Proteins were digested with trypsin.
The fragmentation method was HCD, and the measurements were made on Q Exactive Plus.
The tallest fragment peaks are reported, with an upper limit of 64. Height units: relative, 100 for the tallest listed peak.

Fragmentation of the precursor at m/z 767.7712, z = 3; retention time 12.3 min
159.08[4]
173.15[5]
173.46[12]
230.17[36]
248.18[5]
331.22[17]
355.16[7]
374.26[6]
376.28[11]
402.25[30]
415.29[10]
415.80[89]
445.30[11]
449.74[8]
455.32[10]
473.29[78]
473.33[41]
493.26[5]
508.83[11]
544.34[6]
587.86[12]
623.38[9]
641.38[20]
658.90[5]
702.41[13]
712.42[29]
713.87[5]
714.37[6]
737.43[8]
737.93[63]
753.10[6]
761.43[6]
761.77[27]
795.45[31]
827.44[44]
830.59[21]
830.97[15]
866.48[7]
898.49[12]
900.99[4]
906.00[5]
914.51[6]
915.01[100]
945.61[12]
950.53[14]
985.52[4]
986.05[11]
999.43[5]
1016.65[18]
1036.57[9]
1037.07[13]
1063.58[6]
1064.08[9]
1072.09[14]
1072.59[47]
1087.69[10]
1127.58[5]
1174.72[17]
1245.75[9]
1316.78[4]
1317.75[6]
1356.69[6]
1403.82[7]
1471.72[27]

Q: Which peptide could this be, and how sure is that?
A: [TMT6plex]-TAAPAAN[Deamidated]ASAASAADK[TMT6plex]PK[TMT6plex]
P(correct): 99%
Not ruled out: none found

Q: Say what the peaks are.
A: internal-AS = 159.08; intact tag = 230.17; b1 = 331.22; internal-PAAN[Deamidated] = 355.16; a2 = 374.26; y1 = 376.28; b2 = 402.25; y3 2+ = 415.80; a3 = 445.30; y2-H2O = 455.32; b3 = 473.29; y2 = 473.33; y5 2+ = 508.83; y6 2+ = 544.34; y7 2+ = 587.86; y8 2+ = 623.38; b5 = 641.38; y9 2+ = 658.90; y10 2+ = 702.41; b6 = 712.42; y11 2+ = 737.93; precursor-H2O 3+ = 761.77; y12 2+ = 795.45; b7 = 827.44; y3 = 830.59; y13 2+ = 830.97; y14 2+ = 866.48; b8 = 898.49; y4 = 945.61; y16 2+ = 950.53; b9 = 985.52; y17 2+ = 986.05; y5 = 1016.65; y6 = 1087.69; b11 = 1127.58; y7 = 1174.72; y8 = 1245.75; y9 = 1316.78; b14 = 1356.69; y10 = 1403.82; b15 = 1471.72